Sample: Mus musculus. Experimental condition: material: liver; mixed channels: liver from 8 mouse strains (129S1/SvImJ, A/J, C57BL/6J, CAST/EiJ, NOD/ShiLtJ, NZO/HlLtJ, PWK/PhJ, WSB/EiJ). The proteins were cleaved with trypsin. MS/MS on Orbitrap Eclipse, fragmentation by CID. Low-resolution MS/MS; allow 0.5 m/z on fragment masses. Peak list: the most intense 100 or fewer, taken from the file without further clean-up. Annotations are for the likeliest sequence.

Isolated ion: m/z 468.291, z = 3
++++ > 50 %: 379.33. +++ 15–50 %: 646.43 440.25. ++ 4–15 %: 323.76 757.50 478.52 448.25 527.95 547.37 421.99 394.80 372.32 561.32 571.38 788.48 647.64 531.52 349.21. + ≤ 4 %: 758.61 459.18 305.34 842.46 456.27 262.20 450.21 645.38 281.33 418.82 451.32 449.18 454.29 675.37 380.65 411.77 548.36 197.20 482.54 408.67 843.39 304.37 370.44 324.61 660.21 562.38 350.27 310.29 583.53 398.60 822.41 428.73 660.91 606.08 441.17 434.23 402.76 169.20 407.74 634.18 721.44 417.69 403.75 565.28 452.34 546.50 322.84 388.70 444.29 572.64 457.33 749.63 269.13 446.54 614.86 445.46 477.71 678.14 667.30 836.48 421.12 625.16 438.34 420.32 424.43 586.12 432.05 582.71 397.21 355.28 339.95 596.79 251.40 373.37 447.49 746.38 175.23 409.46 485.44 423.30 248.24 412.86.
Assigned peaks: 262.20 -> y2+ +SR, 349.21 -> y3+ +S, 448.25 -> y4+ +V, 561.32 -> y5+ +L, 281.33 -> y5++, 757.50 -> y7+ +PV, 379.33 -> y7++, 547.37 -> b2+ +[TMTpro]-EI, 646.43 -> b3+ +V, 323.76 -> b3++, 842.46 -> b5+ +PV, 421.99 -> b5++, 478.52 -> b6++ +L, 527.95 -> b7++ +V, 571.38 -> b8++ +S, 350.27 -> y3+ isotope, 449.18 -> y4+ isotope, 548.36 -> b2+ isotope, 562.38 -> y5+ isotope, 758.61 -> y7+ isotope, 843.39 -> b5+ isotope
Best match: [TMTpro]-EIVPVLVSSR
Confidence: 99%
Lower-ranked matches: none
PTMs: a TMTpro tag on the N-terminus; Elemental formula: C57[13C]7H112N14[15N]2O18; Calculated monoisotopic mass: 1401.8516 Da; Cleavages seen: 6 of 9; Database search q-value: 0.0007; Precursor neutral mass: 1401.851 Da; Order not fixed by the main ion series: E1-I2, P4-V5, S9-R10